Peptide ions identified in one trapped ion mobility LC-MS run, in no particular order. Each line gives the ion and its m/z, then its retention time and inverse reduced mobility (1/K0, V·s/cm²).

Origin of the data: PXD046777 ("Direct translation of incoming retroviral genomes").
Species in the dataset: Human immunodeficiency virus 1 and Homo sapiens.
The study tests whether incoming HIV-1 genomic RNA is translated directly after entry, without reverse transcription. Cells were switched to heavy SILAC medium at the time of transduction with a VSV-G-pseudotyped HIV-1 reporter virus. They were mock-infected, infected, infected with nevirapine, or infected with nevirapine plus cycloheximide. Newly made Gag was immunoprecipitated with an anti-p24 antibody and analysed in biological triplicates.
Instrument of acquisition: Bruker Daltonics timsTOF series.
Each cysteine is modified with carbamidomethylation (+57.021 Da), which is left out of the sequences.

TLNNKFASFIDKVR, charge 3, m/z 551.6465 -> 1/K0 0.867, RT 21.6 min